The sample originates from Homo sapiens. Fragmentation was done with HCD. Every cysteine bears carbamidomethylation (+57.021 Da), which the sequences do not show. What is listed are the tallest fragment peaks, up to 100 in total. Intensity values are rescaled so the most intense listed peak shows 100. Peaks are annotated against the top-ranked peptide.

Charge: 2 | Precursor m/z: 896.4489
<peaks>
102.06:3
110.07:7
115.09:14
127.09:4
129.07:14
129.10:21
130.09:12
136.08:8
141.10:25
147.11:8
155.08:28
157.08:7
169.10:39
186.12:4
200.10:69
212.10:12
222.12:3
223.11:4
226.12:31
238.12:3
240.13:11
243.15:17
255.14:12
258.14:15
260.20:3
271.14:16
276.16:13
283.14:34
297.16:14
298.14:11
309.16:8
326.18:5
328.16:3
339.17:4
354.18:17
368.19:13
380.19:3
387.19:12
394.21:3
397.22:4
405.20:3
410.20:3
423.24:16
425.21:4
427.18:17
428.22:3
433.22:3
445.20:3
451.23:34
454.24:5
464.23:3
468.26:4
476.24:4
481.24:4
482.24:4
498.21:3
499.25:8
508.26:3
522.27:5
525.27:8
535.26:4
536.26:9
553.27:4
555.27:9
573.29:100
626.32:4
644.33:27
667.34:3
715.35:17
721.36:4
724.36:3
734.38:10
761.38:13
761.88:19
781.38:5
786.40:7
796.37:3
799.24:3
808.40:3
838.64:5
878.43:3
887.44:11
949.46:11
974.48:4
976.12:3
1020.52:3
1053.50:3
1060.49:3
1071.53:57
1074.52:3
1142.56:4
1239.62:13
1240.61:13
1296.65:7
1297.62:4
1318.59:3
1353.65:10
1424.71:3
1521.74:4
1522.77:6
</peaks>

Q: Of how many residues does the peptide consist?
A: 21 residues long.

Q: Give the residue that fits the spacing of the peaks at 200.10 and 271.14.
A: Peak-to-peak difference 71.04; matches alanine (A), residue mass 71.04.

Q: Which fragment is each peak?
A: 147.11 = y1, 276.16 = y2, 405.20 = y3, 476.24 = y4, 573.29 = y5, 644.33 = y6, 715.35 = y7, 786.40 = y8, 887.44 = y9, 974.48 = y10, 1071.53 = y11, 536.26 = y11(2+), 1142.56 = y12, 1239.62 = y13, 1296.65 = y14, 1353.65 = y15, 1424.71 = y16, 1521.74 = y17, 761.38 = y17(2+), 129.07 = b2, 200.10 = b3, 271.14 = b4, 368.19 = b5, 553.27 = b8, 721.36 = b10, 129.10 = y1-H2O, 130.09 = y1-NH3, 258.14 = y2-H2O, 387.19 = y3-H2O, 555.27 = y5-H2O, 626.32 = y6-H2O, 535.26 = b8-H2O, 243.15 = a4, 525.27 = a8, 127.09 = GP-CO internal, 141.10 = AP-CO internal, 155.08 = GP internal, 169.10 = AP internal, 212.10 = GGP internal, 226.12 = PAG internal, 240.13 = AAP internal, 283.14 = PAGG internal, 297.16 = GAAP internal, 298.14 = PAE internal, 380.19 = PAGGP internal, 427.18 = PAEE internal, 428.22 = PSTAA internal, 451.23 = PAGGPA internal, 499.25 = PSTAAA internal, 102.06 = immonium E, 761.88 = y17(2+) 13C

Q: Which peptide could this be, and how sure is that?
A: AGAAPAGGPAPSTAAAPAEEK (99%)

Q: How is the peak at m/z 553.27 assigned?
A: m/z 553.27: b8, the first 8 residues (AGAAPAGG), charge 1+.

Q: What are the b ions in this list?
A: b2, b3, b4, b5, b8 and b10.

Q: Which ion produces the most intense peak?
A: It is y5 at m/z 573.29: the last 5 residues (PAEEK), charge 1+.

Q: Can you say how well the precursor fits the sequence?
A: The theoretical value, m/z 896.4472, yields a relative error of +1.9 ppm.